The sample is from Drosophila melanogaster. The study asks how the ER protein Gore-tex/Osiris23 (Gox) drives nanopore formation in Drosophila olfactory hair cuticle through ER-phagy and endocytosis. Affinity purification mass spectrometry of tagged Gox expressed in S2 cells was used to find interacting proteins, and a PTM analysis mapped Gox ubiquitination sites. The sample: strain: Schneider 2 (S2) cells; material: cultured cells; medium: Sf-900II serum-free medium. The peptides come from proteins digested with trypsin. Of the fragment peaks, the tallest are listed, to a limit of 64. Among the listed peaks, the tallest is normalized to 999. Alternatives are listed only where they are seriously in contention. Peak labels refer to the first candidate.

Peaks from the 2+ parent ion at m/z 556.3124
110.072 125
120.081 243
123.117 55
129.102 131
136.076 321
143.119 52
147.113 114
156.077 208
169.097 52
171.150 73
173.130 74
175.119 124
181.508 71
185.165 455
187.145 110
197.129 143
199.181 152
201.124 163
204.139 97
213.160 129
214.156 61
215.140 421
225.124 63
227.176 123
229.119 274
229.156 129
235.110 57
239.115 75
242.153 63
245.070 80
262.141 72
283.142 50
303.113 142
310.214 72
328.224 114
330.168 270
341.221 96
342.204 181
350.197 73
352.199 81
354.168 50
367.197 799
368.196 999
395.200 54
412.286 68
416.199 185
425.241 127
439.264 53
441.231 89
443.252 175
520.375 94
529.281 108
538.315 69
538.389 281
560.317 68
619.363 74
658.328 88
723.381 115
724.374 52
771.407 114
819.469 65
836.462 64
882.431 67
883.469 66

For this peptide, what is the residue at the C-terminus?
It is histidine (H).

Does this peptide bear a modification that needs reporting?
Yes, report oxidation on M8.

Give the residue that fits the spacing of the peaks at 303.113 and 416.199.
The gap comes to 113.086. The residue that fits is leucine or isoleucine (L/I), residue mass 113.084.

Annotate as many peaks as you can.
mz,ion
156.077,y1 +H
303.113,y2 +M[Oxidation]
416.199,y3 +L
529.281,y4 +I
658.328,y5 +E
771.407,y6 +L
213.160,b2 +LV
341.221,b3 +Q
239.115,y2-CH4SO
352.199,y3-CH4SO
882.431,y7-NH3
441.231,y7-H2O++
185.165,a2
110.072,imm H

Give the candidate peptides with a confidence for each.
LVQLEILM[Oxidation]H (confident, 99%)

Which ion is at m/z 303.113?
m/z 303.113 is due to y2, that is, the last 2 residues (MH), charge 1+.